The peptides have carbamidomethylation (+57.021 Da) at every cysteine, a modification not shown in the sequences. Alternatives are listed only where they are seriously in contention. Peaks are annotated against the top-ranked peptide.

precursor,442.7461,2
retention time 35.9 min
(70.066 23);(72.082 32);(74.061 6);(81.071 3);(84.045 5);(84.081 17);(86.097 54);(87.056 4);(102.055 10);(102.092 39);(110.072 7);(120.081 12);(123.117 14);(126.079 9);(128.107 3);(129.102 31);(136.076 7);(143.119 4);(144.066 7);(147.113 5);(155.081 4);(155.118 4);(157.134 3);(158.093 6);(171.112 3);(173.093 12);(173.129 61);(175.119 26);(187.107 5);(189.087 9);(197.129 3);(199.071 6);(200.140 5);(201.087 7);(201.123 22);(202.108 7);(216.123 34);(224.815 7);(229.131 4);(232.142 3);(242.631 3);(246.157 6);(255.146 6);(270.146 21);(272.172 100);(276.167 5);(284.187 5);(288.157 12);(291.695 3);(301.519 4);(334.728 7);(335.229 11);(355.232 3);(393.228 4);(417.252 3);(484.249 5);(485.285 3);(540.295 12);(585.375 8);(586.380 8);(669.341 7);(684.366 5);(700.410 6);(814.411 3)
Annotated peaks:
70.07,imm P
86.10,imm L/I
158.09,y1-NH3
173.13,a2
175.12,y1
201.12,b2
242.63,y4++
255.15,y2-NH3
270.15,b3-H2O
272.17,y2
288.16,b3
484.25,y4
684.37,y6
Likeliest peptide: SLSIPDPR
How sure: high
Molecular formula: C38H65N11O13
Monoisotopic mass: 883.4763 Da
Matched intensity: 44%
Backbone bonds with an ion: 5 of 7
Residues the ladder does not order: S1-L2, P5-D6

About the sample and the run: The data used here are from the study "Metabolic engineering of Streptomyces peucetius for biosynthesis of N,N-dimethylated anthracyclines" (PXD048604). Sample organism: Streptomyces peucetius subsp. caesius. Protein cleavage by trypsin. Instrument: Q Exactive HF; fragmentation: HCD.